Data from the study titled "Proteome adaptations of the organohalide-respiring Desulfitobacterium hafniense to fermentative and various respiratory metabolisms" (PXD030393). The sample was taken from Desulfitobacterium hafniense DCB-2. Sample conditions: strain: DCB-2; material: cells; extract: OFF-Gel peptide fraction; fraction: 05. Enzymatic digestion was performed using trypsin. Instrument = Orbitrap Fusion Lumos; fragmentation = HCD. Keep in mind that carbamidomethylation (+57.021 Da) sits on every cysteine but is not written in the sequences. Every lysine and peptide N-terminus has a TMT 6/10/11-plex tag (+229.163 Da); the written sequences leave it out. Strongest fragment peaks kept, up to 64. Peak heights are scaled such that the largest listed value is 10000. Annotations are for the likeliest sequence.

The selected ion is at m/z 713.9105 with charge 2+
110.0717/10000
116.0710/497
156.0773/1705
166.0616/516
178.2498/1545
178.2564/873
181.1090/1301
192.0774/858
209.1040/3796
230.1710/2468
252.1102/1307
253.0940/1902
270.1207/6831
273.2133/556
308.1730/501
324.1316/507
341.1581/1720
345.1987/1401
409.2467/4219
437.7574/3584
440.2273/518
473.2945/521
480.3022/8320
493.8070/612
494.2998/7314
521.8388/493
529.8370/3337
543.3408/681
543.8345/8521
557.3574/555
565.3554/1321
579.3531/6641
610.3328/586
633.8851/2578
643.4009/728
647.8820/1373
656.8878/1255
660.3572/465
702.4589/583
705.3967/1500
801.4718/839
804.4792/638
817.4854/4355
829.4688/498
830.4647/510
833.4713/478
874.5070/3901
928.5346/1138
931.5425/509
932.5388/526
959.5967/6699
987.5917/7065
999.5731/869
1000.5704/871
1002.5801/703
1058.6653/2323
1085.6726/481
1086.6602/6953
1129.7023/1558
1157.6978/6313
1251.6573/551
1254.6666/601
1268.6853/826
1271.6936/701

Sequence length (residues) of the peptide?
Number of residues: 9.

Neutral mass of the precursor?
By the relation M = (m/z − 1.00728) × 2, M is 1425.806 Da.

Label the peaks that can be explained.
110.0717  imm. H
181.1090  internal AH-CO
209.1040  internal AH
230.1710  intact tag
252.1102  y2-H2O
253.0940  y2-NH3
270.1207  y2
308.1730  internal VAH
324.1316  y3-NH3
341.1581  y3
345.1987  b1
437.7574  b4^2
440.2273  y4
473.2945  internal KD
494.2998  b5^2
543.8345  b6^2
579.3531  b7^2
610.3328  y6
643.4009  internal KDGI
647.8820  b8^2
702.4589  b2
705.3967  prec-NH3^2
817.4854  b3
874.5070  b4
959.5967  a5
987.5917  b5
1058.6653  a6
1086.6602  b6
1129.7023  a7
1157.6978  b7

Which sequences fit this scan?
DKDGIVAHN
P(correct): 0.99

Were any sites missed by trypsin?
Cleavage did not occur after K2; the total is 1.